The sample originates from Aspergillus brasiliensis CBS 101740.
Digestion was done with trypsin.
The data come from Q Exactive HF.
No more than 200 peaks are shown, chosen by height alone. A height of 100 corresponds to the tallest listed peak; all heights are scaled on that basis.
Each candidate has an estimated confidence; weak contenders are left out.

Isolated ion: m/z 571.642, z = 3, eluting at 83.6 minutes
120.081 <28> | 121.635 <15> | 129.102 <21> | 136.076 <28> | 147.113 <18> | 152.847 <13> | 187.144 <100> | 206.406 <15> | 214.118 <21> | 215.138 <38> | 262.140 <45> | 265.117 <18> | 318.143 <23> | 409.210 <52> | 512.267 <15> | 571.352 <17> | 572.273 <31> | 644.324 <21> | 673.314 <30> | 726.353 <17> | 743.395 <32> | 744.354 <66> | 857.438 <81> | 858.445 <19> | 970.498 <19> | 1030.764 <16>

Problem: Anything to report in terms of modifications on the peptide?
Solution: No modification to report.

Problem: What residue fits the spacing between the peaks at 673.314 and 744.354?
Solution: The gap comes to 71.040. The residue that fits is alanine (A), residue mass 71.037.

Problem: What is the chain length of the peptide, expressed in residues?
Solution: Length: 15 residues.

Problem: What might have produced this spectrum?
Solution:
- TIESVNVIIATYFDK [99%]

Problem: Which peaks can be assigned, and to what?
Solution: 147.11 y1 +K, 262.14 y2 +D, 409.21 y3 +F, 673.31 y5 +TY, 744.35 y6 +A, 857.44 y7 +I, 215.14 b2 +TI, 644.32 b6, 743.40 b7 +V, 129.10 y1-H2O, 512.27 b5-H2O, 187.14 a2, 214.12 int. VN, 265.12 int. TY, 120.08 imm. F, 136.08 imm. Y, 858.45 y7 iso1